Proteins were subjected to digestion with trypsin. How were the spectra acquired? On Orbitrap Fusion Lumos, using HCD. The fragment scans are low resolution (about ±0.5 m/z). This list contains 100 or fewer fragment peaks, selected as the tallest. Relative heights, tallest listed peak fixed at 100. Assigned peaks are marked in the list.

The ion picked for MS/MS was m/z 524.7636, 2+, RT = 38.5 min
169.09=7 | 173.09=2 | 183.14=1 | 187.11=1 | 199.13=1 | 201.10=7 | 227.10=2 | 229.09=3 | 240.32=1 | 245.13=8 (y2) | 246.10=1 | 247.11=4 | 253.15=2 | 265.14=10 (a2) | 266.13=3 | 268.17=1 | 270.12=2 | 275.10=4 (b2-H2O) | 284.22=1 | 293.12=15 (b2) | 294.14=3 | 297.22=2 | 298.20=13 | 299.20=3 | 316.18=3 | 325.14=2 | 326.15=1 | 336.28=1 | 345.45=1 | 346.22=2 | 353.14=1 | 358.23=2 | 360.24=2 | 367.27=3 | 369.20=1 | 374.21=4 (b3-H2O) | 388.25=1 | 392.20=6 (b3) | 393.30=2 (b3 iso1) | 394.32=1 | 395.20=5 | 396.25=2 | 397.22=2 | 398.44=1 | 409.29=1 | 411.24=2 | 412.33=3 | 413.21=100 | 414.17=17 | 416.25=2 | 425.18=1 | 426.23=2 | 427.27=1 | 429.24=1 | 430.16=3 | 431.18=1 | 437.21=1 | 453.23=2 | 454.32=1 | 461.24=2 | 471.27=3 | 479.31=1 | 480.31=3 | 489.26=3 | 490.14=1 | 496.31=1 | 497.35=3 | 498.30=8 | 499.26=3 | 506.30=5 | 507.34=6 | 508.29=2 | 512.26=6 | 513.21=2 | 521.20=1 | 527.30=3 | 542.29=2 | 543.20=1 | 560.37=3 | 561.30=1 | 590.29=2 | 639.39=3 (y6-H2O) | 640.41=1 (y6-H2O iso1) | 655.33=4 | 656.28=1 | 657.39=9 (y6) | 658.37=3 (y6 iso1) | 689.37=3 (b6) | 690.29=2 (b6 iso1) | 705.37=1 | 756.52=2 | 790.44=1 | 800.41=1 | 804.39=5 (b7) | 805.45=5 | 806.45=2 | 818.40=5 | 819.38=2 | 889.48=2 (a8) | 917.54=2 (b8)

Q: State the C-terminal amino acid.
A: It is leucine or isoleucine (L/I).

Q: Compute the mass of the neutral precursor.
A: M = (m/z − 1.00728) × 2 = 1047.513 Da.

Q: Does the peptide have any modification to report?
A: No modifications to list.

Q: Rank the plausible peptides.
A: EYVPAEDLL
Assignment confidence: near certain, 99%
Runners-up: n/a

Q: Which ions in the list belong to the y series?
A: y2 and y6.

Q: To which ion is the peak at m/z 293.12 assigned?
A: Ion b2 is the peak at m/z 293.12: the first 2 residues (EY), charge 1+.

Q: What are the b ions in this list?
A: b2, b3, b6, b7 and b8.